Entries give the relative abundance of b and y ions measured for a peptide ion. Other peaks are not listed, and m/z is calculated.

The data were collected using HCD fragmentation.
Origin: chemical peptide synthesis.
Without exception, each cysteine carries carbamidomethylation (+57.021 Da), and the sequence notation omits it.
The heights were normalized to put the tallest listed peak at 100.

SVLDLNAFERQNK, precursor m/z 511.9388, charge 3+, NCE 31
147.113:3[y1] 187.108:29[b2] 261.156:3[y2] 273.161:1[y4++] 300.192:1[b3] 337.683:1[y5++] 389.214:1[y3] 411.217:2[y6++]
415.219:1[b4] 446.735:3[y7++] 503.757:13[y8++] 528.303:1[b5] 545.315:5[y4] 560.299:33[y9++] 617.812:37[y10++] 674.354:100[y11++]
674.358:100[y5] 694.352:1[b12++] 723.889:1[y12++] 821.426:9[y6] 892.464:7[y7] 989.494:2[b9] 1006.506:6[y8] 1119.591:1[y9]
1234.617:1[y10]

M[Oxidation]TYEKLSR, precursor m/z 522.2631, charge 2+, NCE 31
175.119:24[y1] 249.090:54[b2] 252.169:2[y4++] 262.151:25[y2] 316.690:3[y5++] 375.235:39[y3] 398.222:37[y6++] 412.154:14[b3]
448.745:19[y7++] 503.330:54[y4] 541.196:6[b4] 632.373:69[y5] 782.375:3[b6] 795.436:100[y6] 869.407:2[b7] 896.484:25[y7]

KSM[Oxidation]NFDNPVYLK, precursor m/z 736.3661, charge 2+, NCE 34
147.113:41[y1] 216.134:4[b2] 260.197:35[y2] 363.170:4[b3] 370.158:2[b6++] 423.260:40[y3] 427.179:18[b7++] 475.705:10[b8++]
477.213:3[b4] 522.329:3[y4] 525.240:2[b9++] 619.381:22[y5] 624.281:5[b5] 733.424:13[y6] 739.308:14[b6] 848.451:9[y7]
853.351:100[b7] 950.404:3[b8] 995.520:7[y8] 1049.472:25[b9] 1109.563:8[y9] 1212.535:10[b10] 1256.598:3[y10] 1325.620:2[b11]
1343.630:6[y11]

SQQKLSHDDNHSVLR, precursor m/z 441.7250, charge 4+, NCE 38
175.119:46[y1] 216.098:26[b2] 237.655:1[y4++] 288.203:28[y2] 306.185:17[y5++] 336.687:2[b6++] 344.156:4[b3] 363.206:9[y6++]
364.844:4[y9+++] 387.271:41[y3] 393.855:2[y10+++] 420.720:4[y7++] 430.866:1[b11+++] 431.550:1[y11+++] 462.730:1[b8++] 472.251:1[b4]
474.303:100[y4] 478.233:13[y8++] 520.244:4[b9++] 546.763:21[y9++] 577.265:2[b10++] 585.336:2[b5] 590.279:18[y10++] 611.362:13[y5]
646.821:6[y11++] 672.367:1[b6] 710.868:1[y12++] 725.405:9[y6] 840.432:10[y7] 955.459:18[y8] 1092.518:1[y9] 1179.550:1[y10]

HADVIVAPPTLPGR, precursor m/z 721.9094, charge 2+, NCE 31
175.119:4[y1] 209.103:57[b2] 324.130:40[b3] 329.193:12[y3] 369.219:2[y7++] 423.199:58[b4] 442.277:3[y4] 536.283:38[b5]
543.325:1[y5] 635.351:21[b6] 640.378:6[y6] 706.388:23[b7] 737.430:100[y7] 803.441:1[b8] 808.468:56[y8] 907.536:66[y9]
1020.620:47[y10] 1114.625:1[b11] 1119.688:22[y11] 1234.715:49[y12] 1305.753:20[y13]

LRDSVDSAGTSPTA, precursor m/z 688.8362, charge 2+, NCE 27
191.103:7[y2] 270.192:1[b2] 288.155:100[y3] 375.187:18[y4] 385.219:3[b3] 422.712:1[b8++] 451.222:2[b9++] 472.251:1[b4]
476.235:1[y5] 501.746:2[b10++] 533.257:3[y6] 545.262:2[b11++] 571.320:4[b5] 593.789:2[b12++] 604.294:2[y7] 644.312:4[b13++]
686.347:9[b6] 691.326:1[y8] 773.379:5[b7] 844.416:12[b8] 901.437:6[b9] 1002.485:23[b10] 1089.517:81[b11]

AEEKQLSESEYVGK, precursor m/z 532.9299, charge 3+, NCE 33
147.113:56[y1] 201.087:76[b2] 204.134:99[y2] 293.645:6[b5++] 303.203:52[y3] 330.130:11[b3] 341.674:5[y6++] 350.187:10[b6++]
393.703:10[b7++] 458.225:15[b4] 466.266:55[y4] 586.283:53[b5] 595.309:29[y5] 634.330:25[y11++] 682.341:100[y6] 698.851:33[y12++]
699.367:52[b6] 763.373:16[y13++] 786.399:14[b7] 811.383:50[y7] 898.415:96[y8] 1011.499:12[y9]

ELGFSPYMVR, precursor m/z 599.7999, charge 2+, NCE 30
175.119:13[y1] 243.134:7[b2] 274.187:5[y2] 300.155:8[b3] 333.176:21[y5++] 376.692:9[y6++] 405.228:9[y3] 568.291:11[y4]
665.344:100[y5] 752.376:85[y6] 899.444:16[y7] 956.466:97[y8]

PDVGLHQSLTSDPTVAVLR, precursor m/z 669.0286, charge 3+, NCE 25
175.119:2[y1] 213.087:17[b2] 288.203:3[y2] 312.155:8[b3] 369.177:3[b4] 374.193:12[b7++] 378.242:87[y7++] 387.271:6[y3]
417.709:14[b8++] 435.756:8[y8++] 458.309:28[y4] 474.251:16[b9++] 479.272:2[y9++] 482.261:5[b5] 524.775:23[b10++] 529.796:4[y10++]
557.377:19[y5] 568.291:7[b11++] 619.320:11[b6] 625.804:100[b12++] 658.425:19[y6] 674.331:4[b13++] 693.883:3[y13++] 724.854:5[b14++]
747.378:7[b7] 755.477:95[y7] 762.412:7[y14++] 774.389:5[b15++] 809.907:2[b16++] 834.410:8[b8] 847.465:9[y16++] 870.504:15[y8]
896.999:12[y17++] 947.495:12[b9] 954.513:9[y18++] 957.536:26[y9] 1048.542:4[b10] 1058.584:16[y10] 1135.574:5[b11] 1171.668:2[y11]
1250.601:23[b12] 1258.700:4[y12]

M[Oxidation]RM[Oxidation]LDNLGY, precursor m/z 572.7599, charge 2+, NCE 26
182.081:65[y1] 239.103:96[y2] 340.149:3[b5++] 352.187:10[y3] 397.170:43[b6++] 453.712:47[b7++] 482.223:23[b8++] 679.290:18[b5]
793.333:100[b6] 906.417:84[b7] 963.439:51[b8] 997.477:18[y8]

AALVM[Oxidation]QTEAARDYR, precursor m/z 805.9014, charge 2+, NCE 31
143.081:1[b2] 175.119:7[y1] 256.166:10[b3] 338.182:100[y2] 355.234:3[b4] 453.209:2[y3] 502.269:1[b5] 555.270:1[y9++]
678.322:1[y11++] 731.376:4[b7] 751.385:3[y6] 770.383:1[y13++] 880.427:1[y7] 981.475:1[y8] 1158.594:1[b11] 1256.569:1[y10]
1273.620:26[b12] 1436.684:1[b13]